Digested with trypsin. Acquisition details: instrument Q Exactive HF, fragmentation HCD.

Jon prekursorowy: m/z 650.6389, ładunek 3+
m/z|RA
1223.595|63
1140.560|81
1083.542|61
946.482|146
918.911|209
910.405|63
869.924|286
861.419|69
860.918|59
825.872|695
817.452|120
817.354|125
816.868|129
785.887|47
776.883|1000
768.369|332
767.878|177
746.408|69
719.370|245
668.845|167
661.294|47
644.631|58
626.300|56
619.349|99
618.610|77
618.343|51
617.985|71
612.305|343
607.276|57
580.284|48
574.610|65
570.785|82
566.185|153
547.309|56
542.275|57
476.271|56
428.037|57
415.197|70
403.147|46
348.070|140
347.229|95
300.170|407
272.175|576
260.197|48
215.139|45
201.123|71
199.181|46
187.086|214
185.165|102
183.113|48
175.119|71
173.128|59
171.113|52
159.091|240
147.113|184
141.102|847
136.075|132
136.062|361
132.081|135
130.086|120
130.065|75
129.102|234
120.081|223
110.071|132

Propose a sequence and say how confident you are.
LWDTLT[Phospho]GHEAQAAESLK
Confidence in the match: firm

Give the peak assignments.
110.071: imm H
129.102: y1-H2O
130.086: y1-NH3
147.113: y1
159.091: imm W
173.128: int(SL-CO)
183.113: int(SL-H2O)
201.123: int(SL)
215.139: int(TL)
260.197: y2
272.175: a2
300.170: b2
347.229: y3
415.197: b3
476.271: y4
542.275: y10²⁺
547.309: y5
570.785: y11²⁺
612.305: y12-H3PO4²⁺
617.985: precursor-H3PO4³⁺
618.343: y6
644.631: precursor-H2O³⁺
661.294: y12²⁺
668.845: y13-H3PO4²⁺
719.370: y14-H3PO4²⁺
746.408: y7
776.883: y15-H3PO4²⁺
816.868: y15-H2O²⁺
817.354: y15-NH3²⁺
825.872: y15²⁺
869.924: y16-H3PO4²⁺
910.405: y16-NH3²⁺
918.911: y16²⁺
946.482: y9
1083.542: y10
1140.560: y11
1223.595: y12-H3PO4

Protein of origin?
Potassium binding protein Kbp (PA5178, Q9HU11), residues 14 to 30.

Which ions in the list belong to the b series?
b2 and b3.

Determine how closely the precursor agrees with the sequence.
From the calculated m/z, 650.6383, an error of +0.9 ppm follows.